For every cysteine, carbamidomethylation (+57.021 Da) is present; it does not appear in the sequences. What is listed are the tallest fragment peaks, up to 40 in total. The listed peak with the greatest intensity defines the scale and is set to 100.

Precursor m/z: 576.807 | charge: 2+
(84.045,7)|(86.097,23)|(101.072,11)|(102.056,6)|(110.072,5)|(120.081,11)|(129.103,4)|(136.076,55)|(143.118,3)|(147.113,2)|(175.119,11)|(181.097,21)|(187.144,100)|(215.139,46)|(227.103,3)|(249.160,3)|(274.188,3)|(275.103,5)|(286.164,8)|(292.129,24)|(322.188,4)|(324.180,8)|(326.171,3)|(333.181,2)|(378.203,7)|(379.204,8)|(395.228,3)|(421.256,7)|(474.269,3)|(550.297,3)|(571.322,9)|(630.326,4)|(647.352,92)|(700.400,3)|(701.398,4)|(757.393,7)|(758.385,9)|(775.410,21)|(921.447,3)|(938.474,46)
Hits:
#1 TLYQPEVFR, probability 99%
Chemical formula: C54H81N13O15
Intensity explained: 87%
Backbone bonds with an ion: 7 of 8
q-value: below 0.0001
Source protein: CDP-diacylglycerol--serine O-phosphatidyltransferase (pssA, A0A6L9JKY6)
Location: 30-38
Protein's organism: Photorhabdus laumondii
Annotated peaks: Imm-E-H2O = 84.045, Imm-L/I = 86.097, Imm-Q = 101.072, Imm-E = 102.056, Imm-F = 120.081, Imm-Y = 136.076, y1 = 175.119, a2 = 187.144, b2 = 215.139, internal PE = 227.103, internal YQ = 292.129, y2 = 322.188, y5^2 = 324.180, internal PEV = 326.171, b3 = 378.203, y6-H2O^2 = 379.204, y3 = 421.256, y4 = 550.297, y5-NH3 = 630.326, y5 = 647.352, y6-H2O = 757.393, y6-NH3 = 758.385, y6 = 775.410, y7-NH3 = 921.447, y7 = 938.474

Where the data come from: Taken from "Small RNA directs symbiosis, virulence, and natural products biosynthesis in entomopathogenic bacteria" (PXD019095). The sample analysed here came from Photorhabdus laumondii. Digest: trypsin. The experiment used Q Exactive as its mass spectrometer.